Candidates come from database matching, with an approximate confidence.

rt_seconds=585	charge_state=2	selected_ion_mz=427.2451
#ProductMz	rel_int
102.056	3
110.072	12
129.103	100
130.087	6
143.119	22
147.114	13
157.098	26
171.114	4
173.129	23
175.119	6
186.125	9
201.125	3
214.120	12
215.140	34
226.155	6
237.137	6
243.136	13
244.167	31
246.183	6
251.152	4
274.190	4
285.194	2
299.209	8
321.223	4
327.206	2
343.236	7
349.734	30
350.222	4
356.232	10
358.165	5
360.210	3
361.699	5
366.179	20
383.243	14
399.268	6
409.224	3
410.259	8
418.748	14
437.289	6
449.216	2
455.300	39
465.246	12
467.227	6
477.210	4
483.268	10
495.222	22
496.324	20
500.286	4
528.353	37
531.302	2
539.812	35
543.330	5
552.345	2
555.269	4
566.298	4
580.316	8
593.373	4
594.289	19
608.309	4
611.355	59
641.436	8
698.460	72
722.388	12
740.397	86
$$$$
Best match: IEDLHVK
Match probability: 99%
Calculated monoisotopic mass: 852.4705 Da
Matched intensity: 47%
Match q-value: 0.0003
Order not fixed by the main ion series: none
Assigned peaks:
102.056 imm E
110.072 imm H
129.103 y1-H2O
130.087 y1-NH3
147.114 y1
215.140 a2
243.136 b2
246.183 y2
350.222 LHV internal
358.165 b3
361.699 y6-H2O++
366.179 DLH internal
383.243 y3
465.246 DLHV internal
495.222 EDLH internal
496.324 y4
580.316 a5
608.309 b5
611.355 y5
722.388 y6-H2O
740.397 y6
Apparently also in the isolation window: GVGIGKVPK/2 at m/z 427.78, with b2 157.098, b3 214.120, y2 244.167, b4 327.206, y3 343.236, y5 528.353, y6 641.436, y7 698.460

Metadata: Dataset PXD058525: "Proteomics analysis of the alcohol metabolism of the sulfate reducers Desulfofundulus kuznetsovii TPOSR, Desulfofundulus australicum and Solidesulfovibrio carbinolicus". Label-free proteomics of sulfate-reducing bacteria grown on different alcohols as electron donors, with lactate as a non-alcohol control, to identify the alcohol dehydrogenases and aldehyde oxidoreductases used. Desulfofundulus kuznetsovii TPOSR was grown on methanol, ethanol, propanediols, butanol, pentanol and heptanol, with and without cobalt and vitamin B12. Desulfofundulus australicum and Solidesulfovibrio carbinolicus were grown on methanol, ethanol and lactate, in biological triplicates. Recorded for this sample: material: cells; genotype: wild type; treatment: electron donor: ethanol; dose: 20 mM; medium: sulfate basal medium with cobalt and vitamin B12; time: mid-exponential phase. The protease used was trypsin. Spectra were recorded on Orbitrap Exploris 480 using HCD fragmentation.